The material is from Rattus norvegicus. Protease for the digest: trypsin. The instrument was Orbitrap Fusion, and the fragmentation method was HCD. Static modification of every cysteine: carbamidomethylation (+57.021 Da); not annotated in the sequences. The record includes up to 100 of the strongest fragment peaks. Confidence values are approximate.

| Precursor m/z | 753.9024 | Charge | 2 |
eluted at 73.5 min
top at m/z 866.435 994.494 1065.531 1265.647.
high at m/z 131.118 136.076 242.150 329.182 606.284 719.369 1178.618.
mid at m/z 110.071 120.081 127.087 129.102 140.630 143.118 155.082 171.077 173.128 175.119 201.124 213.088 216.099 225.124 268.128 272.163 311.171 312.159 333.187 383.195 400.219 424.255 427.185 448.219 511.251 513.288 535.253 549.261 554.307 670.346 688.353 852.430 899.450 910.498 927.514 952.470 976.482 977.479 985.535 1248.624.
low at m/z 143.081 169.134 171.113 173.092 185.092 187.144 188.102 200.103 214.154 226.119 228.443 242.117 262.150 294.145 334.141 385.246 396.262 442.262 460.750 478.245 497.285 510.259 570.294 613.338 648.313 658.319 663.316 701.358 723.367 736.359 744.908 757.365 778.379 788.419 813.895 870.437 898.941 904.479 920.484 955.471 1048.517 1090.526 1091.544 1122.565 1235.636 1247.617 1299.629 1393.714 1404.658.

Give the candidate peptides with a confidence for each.
IQSLAQFLGTDASR (prob. 0.99)

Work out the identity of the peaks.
{"120.081": "imm. F", "143.118": "int(LG-28)", "171.113": "int(LG)", "173.128": "int(SL-28)", "175.119": "y1", "188.102": "int(QS-28)", "200.103": "int(AQ)", "201.124": "int(SL)", "214.154": "a2", "216.099": "int(QS)", "225.124": "b2-17", "242.150": "b2", "262.150": "y2", "272.163": "int(SLA)", "311.171": "b3-18", "312.159": "b3-17", "329.182": "b3", "333.187": "y3", "400.219": "int(QSLA)", "424.255": "b4-18", "442.262": "b4", "448.219": "y4", "549.261": "y5", "606.284": "y6", "688.353": "y13-18^2", "701.358": "y7-18", "719.369": "y7", "866.435": "y8", "976.482": "y9-18", "977.479": "y9-17", "994.494": "y9", "1048.517": "y10-17", "1065.531": "y10", "1178.618": "y11", "1248.624": "y12-17", "1265.647": "y12", "1393.714": "y13"}

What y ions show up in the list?
y1, y2, y3, y4, y5, y6, y7, y8, y9, y10, y11, y12 and y13.

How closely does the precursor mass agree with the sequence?
Theoretical m/z 753.8992; mass error +4.3 ppm.

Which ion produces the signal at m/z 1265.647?
mz=1265.647; ion=y12; description=the last 12 residues (SLAQFLGTDASR), charge 1+

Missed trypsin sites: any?
The peptide contains none.